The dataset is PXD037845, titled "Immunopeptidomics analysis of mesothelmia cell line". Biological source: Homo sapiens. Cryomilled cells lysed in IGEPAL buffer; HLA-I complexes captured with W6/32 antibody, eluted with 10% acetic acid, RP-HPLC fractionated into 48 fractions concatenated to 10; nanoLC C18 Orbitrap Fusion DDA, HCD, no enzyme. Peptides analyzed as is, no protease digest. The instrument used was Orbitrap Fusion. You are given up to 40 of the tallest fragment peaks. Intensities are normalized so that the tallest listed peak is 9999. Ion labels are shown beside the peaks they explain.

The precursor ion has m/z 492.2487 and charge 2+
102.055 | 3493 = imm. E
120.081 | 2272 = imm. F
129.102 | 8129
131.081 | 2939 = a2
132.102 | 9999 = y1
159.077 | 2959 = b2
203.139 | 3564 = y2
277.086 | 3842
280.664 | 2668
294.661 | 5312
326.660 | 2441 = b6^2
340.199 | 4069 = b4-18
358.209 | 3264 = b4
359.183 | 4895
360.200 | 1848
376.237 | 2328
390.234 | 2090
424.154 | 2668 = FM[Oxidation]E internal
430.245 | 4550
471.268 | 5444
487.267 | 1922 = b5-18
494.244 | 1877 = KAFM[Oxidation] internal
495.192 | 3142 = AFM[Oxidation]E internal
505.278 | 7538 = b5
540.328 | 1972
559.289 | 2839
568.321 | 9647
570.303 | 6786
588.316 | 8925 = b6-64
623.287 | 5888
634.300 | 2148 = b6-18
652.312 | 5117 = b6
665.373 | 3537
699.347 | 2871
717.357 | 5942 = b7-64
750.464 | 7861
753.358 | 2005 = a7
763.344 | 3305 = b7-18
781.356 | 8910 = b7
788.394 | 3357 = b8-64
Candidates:
- GTKAFM[Oxidation]EAL (firm)
Modifications: oxidation on M6
Theoretical neutral mass: 982.4794 Da
Intensity explained: 53%
Residues whose order the peaks leave open: G1-T2, K3-A4